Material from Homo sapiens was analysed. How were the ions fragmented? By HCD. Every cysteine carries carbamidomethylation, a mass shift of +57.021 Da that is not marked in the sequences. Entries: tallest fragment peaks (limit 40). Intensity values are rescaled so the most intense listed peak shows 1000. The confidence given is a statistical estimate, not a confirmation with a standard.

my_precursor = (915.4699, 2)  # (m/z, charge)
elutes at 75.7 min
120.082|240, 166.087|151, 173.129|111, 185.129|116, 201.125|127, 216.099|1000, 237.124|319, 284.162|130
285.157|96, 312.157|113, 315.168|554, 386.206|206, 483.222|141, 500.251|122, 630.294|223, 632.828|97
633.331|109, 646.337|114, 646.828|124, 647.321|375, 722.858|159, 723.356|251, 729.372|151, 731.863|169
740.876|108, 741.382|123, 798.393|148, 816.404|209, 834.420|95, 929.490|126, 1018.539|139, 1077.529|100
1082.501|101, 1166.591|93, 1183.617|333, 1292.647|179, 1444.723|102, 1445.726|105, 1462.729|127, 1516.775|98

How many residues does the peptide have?
18 amino acid residues.

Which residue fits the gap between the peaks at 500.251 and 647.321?
Gap: 147.070 | Match: phenylalanine (F) | Residue mass: 147.068

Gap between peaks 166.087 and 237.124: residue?
Gap: 71.037 | Match: alanine (A) | Residue mass: 71.037

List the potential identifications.
- TNVANFPGHSGPITSIAF, 0.99

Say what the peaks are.
166.087	y1
237.124	y2
1183.617	y12
1444.723	y14
216.099	b2
315.168	b3
386.206	b4
500.251	b5
647.321	b6
1082.501	b11
1292.647	b13
646.828	b13^2+
740.876	b15^2+
483.222	b5-17
630.294	b6-17
1462.729	b15-18
731.863	b15-18^2+
173.129	internal SI-28
185.129	internal IA
201.125	internal SI
285.157	internal NVA
120.082	imm(F)
741.382	b15^2+ isotope
1445.726	y14 isotope